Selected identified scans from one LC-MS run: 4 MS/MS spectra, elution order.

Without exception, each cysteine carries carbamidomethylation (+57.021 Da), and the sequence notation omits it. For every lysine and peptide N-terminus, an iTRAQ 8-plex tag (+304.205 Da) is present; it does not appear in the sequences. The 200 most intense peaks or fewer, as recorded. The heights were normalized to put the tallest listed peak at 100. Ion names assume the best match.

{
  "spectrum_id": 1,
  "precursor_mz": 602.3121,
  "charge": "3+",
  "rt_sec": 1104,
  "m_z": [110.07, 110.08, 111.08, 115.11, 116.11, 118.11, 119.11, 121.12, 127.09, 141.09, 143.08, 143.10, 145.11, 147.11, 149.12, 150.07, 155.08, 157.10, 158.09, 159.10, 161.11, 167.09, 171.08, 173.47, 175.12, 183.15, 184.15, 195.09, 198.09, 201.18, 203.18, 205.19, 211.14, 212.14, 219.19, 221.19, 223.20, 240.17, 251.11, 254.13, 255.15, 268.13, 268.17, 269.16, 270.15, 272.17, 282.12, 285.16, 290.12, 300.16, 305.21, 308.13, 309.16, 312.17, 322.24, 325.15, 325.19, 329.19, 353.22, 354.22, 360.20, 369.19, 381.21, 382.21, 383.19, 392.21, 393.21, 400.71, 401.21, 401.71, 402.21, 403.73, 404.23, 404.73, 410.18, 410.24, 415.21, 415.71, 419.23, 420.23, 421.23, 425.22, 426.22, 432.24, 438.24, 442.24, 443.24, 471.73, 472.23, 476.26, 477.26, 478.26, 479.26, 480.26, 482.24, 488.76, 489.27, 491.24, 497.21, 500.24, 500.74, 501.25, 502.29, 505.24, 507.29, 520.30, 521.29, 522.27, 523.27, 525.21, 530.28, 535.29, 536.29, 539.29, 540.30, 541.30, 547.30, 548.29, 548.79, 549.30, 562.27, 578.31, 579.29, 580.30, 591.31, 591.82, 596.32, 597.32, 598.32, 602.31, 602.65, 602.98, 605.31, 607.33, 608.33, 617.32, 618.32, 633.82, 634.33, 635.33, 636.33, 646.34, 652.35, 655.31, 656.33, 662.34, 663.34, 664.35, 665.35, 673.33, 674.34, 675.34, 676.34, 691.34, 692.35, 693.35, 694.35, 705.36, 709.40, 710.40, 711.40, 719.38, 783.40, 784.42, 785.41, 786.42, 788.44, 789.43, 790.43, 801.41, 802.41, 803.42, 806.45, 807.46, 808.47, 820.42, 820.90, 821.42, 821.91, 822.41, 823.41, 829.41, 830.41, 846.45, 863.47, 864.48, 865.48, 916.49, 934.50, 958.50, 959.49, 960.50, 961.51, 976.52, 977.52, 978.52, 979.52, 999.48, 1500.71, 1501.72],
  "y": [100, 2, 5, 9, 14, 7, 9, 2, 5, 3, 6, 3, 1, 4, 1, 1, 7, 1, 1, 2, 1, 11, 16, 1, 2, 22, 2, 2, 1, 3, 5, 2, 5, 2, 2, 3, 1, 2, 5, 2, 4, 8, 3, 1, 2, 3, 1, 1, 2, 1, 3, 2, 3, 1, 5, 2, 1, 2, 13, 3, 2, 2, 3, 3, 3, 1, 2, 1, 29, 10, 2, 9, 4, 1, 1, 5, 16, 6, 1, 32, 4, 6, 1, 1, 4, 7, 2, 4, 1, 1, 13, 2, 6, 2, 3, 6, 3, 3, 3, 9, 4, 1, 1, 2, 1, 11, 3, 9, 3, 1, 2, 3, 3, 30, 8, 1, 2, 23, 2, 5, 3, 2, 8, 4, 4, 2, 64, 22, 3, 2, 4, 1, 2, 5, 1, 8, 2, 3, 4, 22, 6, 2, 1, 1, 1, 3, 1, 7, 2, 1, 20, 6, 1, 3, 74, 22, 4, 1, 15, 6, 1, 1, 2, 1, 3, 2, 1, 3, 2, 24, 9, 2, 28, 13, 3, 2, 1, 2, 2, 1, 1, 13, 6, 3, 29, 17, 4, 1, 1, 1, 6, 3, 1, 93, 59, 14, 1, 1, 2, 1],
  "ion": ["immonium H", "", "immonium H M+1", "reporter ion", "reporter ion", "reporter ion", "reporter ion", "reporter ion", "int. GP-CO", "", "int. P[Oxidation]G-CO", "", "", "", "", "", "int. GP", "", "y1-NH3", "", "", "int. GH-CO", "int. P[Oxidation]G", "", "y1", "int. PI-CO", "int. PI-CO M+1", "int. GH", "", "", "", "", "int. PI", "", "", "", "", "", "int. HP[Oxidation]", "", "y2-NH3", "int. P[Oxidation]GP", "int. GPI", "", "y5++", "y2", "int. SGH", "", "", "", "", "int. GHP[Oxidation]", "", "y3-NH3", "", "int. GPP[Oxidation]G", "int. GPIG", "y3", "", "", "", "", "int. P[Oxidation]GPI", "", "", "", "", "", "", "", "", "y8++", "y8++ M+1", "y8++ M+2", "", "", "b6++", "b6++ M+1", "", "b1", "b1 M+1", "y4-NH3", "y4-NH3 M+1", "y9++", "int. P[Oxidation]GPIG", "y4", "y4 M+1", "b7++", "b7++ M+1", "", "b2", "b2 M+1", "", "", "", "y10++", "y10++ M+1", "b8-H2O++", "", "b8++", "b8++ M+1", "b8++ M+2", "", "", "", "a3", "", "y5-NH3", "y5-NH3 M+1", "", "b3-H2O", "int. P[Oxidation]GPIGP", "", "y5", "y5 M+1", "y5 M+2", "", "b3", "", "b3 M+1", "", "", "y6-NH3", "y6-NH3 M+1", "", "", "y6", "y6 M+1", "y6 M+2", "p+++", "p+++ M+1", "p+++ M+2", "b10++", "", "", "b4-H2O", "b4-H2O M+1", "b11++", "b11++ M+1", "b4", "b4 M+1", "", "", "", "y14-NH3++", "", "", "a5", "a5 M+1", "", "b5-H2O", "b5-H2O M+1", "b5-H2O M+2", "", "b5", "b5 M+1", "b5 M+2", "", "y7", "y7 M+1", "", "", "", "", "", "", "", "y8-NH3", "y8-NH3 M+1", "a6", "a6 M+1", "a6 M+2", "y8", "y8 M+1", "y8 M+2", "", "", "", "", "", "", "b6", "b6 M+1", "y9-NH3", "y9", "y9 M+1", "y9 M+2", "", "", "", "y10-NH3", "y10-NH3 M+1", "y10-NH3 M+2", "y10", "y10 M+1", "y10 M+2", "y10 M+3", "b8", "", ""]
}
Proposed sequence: DGASGHP[Oxidation]GPIGPP[Oxidation]GPR
ID confidence: 0.90
Could also be: none found
Elemental formula: C70[13C]7H121N24[15N]O25
Calculated mass: 1803.9171 Da
Backbone bonds with an ion: 15 of 15
From protein: Collagen type III alpha 1 chain (COL3A1, A0A8D2BLC3)
Taxon: Sus scrofa

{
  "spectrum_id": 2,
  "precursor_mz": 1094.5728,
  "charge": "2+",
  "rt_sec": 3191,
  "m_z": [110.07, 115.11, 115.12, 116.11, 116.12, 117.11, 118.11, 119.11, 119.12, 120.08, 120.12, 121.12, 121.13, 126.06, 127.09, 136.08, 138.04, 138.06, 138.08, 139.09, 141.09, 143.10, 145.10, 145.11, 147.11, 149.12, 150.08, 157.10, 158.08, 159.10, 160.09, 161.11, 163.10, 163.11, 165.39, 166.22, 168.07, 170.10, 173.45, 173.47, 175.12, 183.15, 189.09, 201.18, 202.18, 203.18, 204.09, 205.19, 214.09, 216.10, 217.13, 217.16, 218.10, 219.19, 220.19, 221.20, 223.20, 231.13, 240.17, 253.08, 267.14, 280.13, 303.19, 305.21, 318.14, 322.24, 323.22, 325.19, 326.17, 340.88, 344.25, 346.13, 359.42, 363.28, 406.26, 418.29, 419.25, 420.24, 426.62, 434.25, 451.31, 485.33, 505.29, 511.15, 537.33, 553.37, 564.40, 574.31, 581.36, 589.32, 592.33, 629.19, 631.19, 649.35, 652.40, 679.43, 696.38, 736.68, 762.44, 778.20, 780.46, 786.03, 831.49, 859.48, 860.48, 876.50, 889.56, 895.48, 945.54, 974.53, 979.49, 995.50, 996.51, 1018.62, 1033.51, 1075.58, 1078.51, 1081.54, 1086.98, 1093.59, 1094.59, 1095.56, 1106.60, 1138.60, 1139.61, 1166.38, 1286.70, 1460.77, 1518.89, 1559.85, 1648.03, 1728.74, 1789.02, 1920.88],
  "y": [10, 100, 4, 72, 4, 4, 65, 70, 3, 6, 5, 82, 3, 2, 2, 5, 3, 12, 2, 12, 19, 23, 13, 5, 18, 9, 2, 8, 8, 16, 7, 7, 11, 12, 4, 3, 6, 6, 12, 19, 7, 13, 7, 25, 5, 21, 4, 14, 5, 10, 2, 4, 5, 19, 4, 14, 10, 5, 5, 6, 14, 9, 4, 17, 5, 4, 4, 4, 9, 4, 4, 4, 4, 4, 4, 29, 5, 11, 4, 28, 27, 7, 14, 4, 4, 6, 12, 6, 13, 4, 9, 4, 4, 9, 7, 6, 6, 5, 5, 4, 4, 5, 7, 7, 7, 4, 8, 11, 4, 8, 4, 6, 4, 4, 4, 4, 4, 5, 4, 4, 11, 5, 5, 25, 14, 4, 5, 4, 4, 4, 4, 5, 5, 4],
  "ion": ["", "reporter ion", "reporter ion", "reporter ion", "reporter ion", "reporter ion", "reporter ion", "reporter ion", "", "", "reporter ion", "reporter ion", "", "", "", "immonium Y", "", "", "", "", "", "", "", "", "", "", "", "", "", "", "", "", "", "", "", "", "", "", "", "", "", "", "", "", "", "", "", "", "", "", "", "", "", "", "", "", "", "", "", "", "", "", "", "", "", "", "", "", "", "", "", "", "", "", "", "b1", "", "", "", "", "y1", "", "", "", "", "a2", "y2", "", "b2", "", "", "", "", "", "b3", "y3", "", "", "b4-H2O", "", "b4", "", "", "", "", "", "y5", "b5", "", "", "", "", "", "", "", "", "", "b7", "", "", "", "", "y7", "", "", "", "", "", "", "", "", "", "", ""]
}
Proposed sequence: LYAQDADGCPIDIK isolated at M+1
ID confidence: 0.99
Could also be: none found
Elemental formula: C82[13C]14H155N23[15N]2O30S
Calculated mass: 2186.1503 Da
Backbone bonds with an ion: 10 of 13
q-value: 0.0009

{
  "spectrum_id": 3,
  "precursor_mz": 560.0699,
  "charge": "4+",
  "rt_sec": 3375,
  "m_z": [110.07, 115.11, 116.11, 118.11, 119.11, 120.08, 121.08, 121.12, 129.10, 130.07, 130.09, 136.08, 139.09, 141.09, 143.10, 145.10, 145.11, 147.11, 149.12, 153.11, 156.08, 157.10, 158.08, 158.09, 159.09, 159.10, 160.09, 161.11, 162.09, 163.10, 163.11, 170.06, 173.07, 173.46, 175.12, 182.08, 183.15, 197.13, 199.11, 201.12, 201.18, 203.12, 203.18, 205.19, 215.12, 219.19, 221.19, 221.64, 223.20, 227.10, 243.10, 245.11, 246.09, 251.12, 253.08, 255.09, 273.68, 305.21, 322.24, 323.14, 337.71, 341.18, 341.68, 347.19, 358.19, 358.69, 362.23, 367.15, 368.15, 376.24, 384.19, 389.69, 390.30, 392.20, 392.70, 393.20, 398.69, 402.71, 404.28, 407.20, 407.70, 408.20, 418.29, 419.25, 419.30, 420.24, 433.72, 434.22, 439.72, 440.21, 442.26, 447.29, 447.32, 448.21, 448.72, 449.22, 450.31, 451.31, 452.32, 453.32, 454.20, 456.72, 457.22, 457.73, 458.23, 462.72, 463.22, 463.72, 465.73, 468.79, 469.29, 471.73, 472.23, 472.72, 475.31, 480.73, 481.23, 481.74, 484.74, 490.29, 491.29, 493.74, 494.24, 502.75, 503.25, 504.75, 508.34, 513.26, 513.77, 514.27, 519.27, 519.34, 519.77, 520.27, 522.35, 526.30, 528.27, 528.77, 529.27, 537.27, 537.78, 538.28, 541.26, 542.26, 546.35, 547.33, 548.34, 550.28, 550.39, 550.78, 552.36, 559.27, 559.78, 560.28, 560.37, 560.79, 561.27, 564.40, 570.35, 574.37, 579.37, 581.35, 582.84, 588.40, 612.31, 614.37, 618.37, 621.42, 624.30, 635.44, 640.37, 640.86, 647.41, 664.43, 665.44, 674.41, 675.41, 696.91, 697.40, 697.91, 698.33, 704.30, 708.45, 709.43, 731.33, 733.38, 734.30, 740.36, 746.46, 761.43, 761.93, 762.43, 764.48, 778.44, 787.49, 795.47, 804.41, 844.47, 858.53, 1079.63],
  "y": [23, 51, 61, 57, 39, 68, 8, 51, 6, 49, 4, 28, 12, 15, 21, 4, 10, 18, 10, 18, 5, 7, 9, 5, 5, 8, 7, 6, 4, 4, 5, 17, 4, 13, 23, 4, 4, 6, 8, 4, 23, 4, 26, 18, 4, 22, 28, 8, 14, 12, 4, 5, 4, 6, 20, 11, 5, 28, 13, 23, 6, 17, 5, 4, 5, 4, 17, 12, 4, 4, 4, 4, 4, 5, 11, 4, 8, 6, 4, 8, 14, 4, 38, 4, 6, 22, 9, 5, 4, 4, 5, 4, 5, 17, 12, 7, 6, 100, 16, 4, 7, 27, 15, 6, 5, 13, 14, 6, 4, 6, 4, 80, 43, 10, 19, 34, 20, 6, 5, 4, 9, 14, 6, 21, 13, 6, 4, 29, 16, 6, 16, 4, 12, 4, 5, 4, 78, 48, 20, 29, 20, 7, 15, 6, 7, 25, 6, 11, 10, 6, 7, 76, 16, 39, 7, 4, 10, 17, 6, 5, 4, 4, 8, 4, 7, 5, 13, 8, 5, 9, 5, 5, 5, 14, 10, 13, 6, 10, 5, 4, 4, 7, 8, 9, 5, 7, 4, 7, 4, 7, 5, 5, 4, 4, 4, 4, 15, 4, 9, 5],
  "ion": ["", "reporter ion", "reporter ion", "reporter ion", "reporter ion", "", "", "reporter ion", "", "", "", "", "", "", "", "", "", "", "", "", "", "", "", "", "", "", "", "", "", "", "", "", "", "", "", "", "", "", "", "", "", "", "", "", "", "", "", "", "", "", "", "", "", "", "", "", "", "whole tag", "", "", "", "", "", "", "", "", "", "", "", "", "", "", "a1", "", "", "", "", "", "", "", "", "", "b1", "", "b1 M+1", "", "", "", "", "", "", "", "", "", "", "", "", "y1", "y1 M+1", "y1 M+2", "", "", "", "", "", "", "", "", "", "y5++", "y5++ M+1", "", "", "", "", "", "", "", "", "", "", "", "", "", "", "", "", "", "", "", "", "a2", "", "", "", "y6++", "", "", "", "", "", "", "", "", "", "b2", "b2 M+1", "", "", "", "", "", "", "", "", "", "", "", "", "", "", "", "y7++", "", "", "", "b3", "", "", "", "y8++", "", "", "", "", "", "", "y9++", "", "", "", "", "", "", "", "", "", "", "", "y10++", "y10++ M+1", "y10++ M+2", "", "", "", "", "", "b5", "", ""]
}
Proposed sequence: LEAPELDLDSELRK isolated at M+1
ID confidence: 0.90
Could also be: none found
Elemental formula: C84[13C]14H166N24[15N]2O32
Calculated mass: 2235.2572 Da
Backbone bonds with an ion: 10 of 13
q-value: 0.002

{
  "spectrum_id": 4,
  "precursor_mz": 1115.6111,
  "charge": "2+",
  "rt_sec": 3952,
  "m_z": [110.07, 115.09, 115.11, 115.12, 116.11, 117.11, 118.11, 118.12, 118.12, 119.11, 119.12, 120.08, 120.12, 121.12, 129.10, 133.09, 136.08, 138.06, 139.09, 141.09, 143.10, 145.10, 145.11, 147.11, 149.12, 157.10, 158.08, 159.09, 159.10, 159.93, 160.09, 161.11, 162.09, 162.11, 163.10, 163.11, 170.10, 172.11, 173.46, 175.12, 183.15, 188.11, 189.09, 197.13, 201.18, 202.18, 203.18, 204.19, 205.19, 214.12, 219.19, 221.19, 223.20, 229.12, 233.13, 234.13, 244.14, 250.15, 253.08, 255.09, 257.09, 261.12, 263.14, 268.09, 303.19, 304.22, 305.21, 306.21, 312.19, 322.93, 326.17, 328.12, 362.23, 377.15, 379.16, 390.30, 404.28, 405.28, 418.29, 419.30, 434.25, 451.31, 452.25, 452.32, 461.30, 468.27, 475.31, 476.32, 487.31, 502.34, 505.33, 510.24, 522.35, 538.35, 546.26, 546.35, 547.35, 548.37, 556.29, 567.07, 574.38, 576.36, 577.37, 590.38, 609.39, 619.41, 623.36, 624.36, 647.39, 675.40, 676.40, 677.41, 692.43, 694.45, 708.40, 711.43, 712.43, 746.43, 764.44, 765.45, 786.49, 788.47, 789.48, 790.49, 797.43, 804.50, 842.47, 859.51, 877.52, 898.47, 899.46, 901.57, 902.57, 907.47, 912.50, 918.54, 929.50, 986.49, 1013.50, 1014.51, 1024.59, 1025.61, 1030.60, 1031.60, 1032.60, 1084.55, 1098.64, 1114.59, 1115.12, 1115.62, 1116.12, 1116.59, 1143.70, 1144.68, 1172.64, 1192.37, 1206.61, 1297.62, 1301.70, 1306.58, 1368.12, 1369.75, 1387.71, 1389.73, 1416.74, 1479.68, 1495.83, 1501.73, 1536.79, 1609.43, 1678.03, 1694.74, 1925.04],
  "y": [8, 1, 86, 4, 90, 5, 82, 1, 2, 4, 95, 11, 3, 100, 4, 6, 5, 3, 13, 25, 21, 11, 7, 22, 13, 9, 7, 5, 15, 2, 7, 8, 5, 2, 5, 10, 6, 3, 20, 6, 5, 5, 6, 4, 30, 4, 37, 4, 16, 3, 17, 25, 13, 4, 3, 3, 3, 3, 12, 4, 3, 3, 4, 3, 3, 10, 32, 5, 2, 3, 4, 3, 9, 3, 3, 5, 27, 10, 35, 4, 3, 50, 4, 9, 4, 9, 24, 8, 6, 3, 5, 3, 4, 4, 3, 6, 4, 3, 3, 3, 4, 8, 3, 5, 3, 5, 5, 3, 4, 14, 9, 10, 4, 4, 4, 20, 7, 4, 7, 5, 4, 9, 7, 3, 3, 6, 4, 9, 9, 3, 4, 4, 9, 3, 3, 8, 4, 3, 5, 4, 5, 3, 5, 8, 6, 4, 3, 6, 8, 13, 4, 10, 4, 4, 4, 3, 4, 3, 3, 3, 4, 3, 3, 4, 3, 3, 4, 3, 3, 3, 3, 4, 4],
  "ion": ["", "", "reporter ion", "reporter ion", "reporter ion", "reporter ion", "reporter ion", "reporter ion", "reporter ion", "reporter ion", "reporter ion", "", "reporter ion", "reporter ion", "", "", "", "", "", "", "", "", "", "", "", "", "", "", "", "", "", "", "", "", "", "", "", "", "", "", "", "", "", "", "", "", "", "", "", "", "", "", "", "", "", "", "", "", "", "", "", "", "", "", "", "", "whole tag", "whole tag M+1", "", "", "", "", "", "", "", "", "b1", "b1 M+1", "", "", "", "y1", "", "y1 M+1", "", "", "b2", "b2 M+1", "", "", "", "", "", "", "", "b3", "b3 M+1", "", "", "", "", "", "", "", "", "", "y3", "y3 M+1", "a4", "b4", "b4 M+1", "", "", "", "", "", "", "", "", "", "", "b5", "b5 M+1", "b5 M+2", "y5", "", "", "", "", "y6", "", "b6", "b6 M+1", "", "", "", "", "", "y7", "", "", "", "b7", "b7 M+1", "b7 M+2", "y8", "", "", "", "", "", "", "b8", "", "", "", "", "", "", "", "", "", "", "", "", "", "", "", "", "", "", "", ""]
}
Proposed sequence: VAAEILEIADTSSGDK isolated at M+3
ID confidence: 0.95
Could also be: none found
Elemental formula: C82[13C]14H163N23[15N]2O34
Calculated mass: 2226.2205 Da
Backbone bonds with an ion: 13 of 15
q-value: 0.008
Probably mixed in: ISATSIFFESMPYK [z=2] - b2 505.33, b3 576.36, b4 677.41, y3 711.43, b5 764.44, y4 842.47, b6 877.52, y5 929.50, b7 1024.59

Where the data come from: In terms of species, the sample is from Sus scrofa domesticus. Recorded for this sample: run type: fraction series; strain: Duroc x Landrace x Large White crossbred; material: longissimus dorsi skeletal muscle; multiplexed diets: control (1.31% lysine), lysine deficiency (0.83% lysine), lysine rescue, pooled reference; fraction: 10. Proteolysis: trypsin. Mass spectrometer Orbitrap Fusion, fragmentation HCD.